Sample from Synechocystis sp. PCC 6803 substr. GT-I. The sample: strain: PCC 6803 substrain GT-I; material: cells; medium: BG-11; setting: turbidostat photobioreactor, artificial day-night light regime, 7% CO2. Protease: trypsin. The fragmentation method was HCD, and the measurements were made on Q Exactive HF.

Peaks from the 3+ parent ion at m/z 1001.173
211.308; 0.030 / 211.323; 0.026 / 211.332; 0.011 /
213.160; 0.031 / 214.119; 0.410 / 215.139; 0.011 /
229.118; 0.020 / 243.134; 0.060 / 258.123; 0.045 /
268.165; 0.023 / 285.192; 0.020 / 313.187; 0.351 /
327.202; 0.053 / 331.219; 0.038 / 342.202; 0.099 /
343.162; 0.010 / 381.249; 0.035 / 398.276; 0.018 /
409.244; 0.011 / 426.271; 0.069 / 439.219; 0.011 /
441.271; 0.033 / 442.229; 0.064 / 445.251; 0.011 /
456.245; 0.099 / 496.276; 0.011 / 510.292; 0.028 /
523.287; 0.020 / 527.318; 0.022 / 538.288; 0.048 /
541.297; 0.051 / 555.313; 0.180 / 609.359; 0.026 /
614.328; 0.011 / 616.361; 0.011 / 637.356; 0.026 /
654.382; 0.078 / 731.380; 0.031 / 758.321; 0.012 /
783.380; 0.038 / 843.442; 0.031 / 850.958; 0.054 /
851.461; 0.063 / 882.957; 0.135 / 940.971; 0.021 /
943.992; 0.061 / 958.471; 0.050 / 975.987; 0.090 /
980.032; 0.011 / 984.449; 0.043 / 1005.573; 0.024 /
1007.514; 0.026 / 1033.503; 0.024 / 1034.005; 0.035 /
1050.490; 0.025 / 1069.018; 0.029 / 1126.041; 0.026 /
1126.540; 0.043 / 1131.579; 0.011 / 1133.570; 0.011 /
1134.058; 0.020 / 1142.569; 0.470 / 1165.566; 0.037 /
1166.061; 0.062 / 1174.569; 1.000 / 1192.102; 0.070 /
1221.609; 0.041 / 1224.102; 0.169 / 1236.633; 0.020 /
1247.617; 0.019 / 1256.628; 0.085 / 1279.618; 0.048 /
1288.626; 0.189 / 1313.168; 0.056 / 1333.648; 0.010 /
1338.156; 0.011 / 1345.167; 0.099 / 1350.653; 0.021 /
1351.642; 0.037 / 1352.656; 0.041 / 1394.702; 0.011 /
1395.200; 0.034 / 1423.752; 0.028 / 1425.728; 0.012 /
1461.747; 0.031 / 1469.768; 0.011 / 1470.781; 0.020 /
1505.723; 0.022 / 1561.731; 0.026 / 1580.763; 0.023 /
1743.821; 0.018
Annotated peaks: {"1174.569": "y21^2", "1142.569": "y21-CH4SO^2", "214.119": "b2", "313.187": "b3", "1288.626": "y23^2", "555.313": "b5", "1224.102": "y22^2", "882.957": "y15^2", "456.245": "internal NVIE", "1345.167": "y24^2", "342.202": "y5-H2O^2", "975.987": "y17^2", "1256.628": "y23-CH4SO^2", "654.382": "b6", "1192.102": "y22-CH4SO^2", "426.271": "b4", "851.461": "y15-CH4SO^2 iso1", "1166.061": "y21-NH3^2", "943.992": "y17-CH4SO^2", "243.134": "internal IE", "1313.168": "y24-CH4SO^2", "850.958": "y15-CH4SO^2", "327.202": "internal NVI", "1279.618": "y23-H2O^2", "538.288": "b5-NH3", "1126.540": "y20^2 iso1", "331.219": "y2", "1165.566": "y21-H2O^2", "1034.005": "y18^2 iso1", "1395.200": "y25^2 iso1", "441.271": "internal VIEV", "213.160": "internal VI", "1069.018": "y19^2", "637.356": "b6-NH3", "1126.041": "y20^2", "1033.503": "y18^2", "527.318": "a5", "285.192": "a3", "229.118": "internal EV", "398.276": "a4", "1394.702": "y25^2", "409.244": "b4-NH3", "215.139": "internal IE-CO"}
Possible sequences:
  VNVIEVPNADADAALM(ox)AEYIGQQLERR (fairly high)
Modified residues: oxidation on M16; Monoisotopic mass: 3000.4975 Da; Bond coverage: 11 of 26; Organism: Synechocystis sp.; Precursor neutral mass: 3000.497 Da